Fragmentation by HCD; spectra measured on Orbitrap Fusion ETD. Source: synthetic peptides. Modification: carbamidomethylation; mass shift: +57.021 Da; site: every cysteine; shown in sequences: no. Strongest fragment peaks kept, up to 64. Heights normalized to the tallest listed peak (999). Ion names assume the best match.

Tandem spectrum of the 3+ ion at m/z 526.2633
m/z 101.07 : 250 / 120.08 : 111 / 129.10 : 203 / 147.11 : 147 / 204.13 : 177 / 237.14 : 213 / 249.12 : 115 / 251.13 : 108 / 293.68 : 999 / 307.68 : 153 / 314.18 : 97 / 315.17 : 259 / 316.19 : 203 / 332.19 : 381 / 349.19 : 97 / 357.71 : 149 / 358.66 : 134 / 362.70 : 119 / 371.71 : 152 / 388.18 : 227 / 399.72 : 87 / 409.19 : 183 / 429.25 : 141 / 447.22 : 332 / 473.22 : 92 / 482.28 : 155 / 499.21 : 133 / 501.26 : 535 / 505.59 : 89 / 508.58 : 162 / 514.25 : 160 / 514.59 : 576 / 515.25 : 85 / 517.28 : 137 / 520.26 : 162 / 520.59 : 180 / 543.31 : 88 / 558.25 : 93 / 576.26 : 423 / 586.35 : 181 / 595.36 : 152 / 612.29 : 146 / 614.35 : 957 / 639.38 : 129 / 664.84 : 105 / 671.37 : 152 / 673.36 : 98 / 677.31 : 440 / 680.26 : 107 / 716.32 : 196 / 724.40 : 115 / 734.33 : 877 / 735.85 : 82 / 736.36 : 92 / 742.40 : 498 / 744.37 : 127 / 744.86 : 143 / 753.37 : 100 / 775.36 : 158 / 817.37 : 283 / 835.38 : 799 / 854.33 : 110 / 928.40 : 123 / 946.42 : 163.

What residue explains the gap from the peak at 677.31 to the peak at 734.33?
Between the peaks lies a gap of 57.02, matching glycine (G), for which the residue mass is 57.02.

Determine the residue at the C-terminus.
Lysine, symbol K.

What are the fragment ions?
147.11 y1, 204.13 y2, 332.19 y3, 447.22 y4, 576.26 y5, 677.31 y6, 734.33 y7, 835.38 y8, 673.36 y12^2, 753.37 y13^2, 388.18 b3, 501.26 b4, 251.13 b4^2, 614.35 b5, 307.68 b5^2, 742.40 b6, 371.71 b6^2, 129.10 y1-18, 314.18 y3-18, 315.17 y3-17, 558.25 y5-18, 716.32 y7-18, 358.66 y7-18^2, 817.37 y8-18, 409.19 y8-18^2, 946.42 y9-17, 473.22 y9-18^2, 664.84 y12-17^2, 744.86 y13-17^2, 362.70 b6-18^2, 586.35 a5, 520.26 prec-18^3, 520.59 prec-17^3, 543.31 internal CRLL, 101.07 imm Q

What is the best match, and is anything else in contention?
{"ACRLLQTGTEDQGK": 0.99}

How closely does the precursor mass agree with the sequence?
Against the calculated m/z of 526.2631, the error is +0.4 ppm.

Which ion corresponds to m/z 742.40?
m/z 742.40 is labelled b6, which refers to the first 6 residues (ACRLLQ), charge 1+.

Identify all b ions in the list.
b3, b4, b5 and b6.

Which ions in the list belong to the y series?
y1, y2, y3, y4, y5, y6, y7, y8, y12 and y13.